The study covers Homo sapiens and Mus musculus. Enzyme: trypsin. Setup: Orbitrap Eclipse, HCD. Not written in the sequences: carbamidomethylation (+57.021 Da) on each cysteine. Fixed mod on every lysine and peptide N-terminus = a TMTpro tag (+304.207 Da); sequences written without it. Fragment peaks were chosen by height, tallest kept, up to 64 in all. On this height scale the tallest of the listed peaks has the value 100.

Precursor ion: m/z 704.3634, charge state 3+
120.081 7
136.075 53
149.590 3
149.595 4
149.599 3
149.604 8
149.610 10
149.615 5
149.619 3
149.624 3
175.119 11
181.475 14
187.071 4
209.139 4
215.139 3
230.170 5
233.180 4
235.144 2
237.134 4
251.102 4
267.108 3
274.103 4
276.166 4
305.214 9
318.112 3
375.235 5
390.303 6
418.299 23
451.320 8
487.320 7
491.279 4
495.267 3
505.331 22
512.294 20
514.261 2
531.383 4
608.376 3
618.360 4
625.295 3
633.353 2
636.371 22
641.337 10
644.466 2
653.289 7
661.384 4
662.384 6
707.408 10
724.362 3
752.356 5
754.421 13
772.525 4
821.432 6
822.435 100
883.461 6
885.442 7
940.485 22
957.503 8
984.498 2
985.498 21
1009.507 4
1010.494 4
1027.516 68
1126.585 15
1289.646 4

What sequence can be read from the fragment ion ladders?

The 3+ precursor ion, m/z 704.3634, has neutral mass 2110.068 Da.

The y ladder begins at 19.018 (water plus a proton) and is read from the C-terminus:
y1 175.119: +156.101 = R
y2 276.166: +101.047 = T
y3 375.235: +99.069 = V
y4 512.294: +137.059 = H
y5 641.337: +129.043 = E
y6 754.421: +113.084 = L/I
y7 883.461: +129.040 = E
y8 940.485: +57.024 = G
y9 1027.516: +87.031 = S
y10 1126.585: +99.069 = V
y11 1289.646: +163.061 = Y
Subtracting the last y ion from MH+: 821.43 = an unread stretch

b-ion series, N-terminus onward, starting at 1.007 (a proton):
b1 418.299: +417.292 = L/I with the terminal +304.21
b2 505.331: +87.032 = S
b3 636.371: +131.040 = M
b4 707.408: +71.037 = A
b5 822.435: +115.027 = D
b6 985.498: +163.063 = Y

The assignment is ISMADYVSGELEHVTR, and calculation gives its mass as 2110.069 Da. The mass differences alone cannot distinguish L from I.

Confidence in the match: 0.99
Peaks accounted for:
  136.075 imm. Y
  175.119 y1
  187.071 internal AD
  209.139 internal HV-CO
  237.134 internal HV
  267.108 internal EH
  274.103 internal SGE
  276.166 y2
  305.214 cleaved tag
  318.112 internal MAD
  375.235 y3
  390.303 a1
  418.299 b1
  487.320 b2-H2O
  495.267 y4-NH3
  505.331 b2
  512.294 y4
  514.261 y9^2
  608.376 a3
  618.360 b3-H2O
  636.371 b3
  641.337 y5
  707.408 b4
  754.421 y6
  822.435 b5
  883.461 y7
  940.485 y8
  957.503 a6
  985.498 b6
  1009.507 y9-H2O
  1010.494 y9-NH3
  1027.516 y9
  1126.585 y10
  1289.646 y11